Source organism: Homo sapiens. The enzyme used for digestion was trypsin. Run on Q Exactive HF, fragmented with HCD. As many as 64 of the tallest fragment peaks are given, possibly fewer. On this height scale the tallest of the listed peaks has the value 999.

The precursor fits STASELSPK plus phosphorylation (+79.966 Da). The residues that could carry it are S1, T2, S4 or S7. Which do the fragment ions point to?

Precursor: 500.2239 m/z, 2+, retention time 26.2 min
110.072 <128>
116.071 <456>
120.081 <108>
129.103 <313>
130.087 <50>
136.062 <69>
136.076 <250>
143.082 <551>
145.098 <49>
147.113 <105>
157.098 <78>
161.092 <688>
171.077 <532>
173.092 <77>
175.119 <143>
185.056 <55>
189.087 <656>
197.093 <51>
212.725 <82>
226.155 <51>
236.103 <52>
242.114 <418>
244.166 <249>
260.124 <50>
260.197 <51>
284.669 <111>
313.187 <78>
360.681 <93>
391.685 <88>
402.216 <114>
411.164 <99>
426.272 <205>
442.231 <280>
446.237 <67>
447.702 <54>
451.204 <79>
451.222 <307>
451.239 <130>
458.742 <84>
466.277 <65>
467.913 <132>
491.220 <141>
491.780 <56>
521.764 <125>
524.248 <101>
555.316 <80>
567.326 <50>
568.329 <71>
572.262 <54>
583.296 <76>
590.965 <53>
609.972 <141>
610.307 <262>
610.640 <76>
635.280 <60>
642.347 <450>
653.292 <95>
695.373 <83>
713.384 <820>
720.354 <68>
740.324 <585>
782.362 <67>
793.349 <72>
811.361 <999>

The modification sits at S7, so the peptide is STASELS(+79.97)PK. The ion evidence from y3 at 411.164, y4 at 524.248 and y5 at 653.292 matches a modified S7 and not a modification on S4. On the basis of b2 at 189.087, y6 at 740.324 and y7 at 811.361, the site that fits is S7, not T2. The assignment to S7 agrees with b2 at 189.087, y6 at 740.324 and y7 at 811.361, while the assignment to S1 does not.

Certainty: firm, 99%
Fragment matches: y1-H2O 129.10, y1-NH3 130.09, internal-TA-CO 145.10, y1 147.11, a2 161.09, b2-H2O 171.08, internal-TA 173.09, b2 189.09, y2-H2O 226.16, b3-H2O 242.11, y2 244.17, b3 260.12, y3-H3PO4 313.19, y3 411.16, y4-H3PO4 426.27, y8-H2O^2 447.70, p-H3PO4^2 451.24, p-H2O^2 491.22, y4 524.25, y5-H3PO4 555.32, y5-H2O 635.28, y6-H3PO4 642.35, y5 653.29, y7-H3PO4 713.38, y6 740.32, y7-H2O 793.35, y7 811.36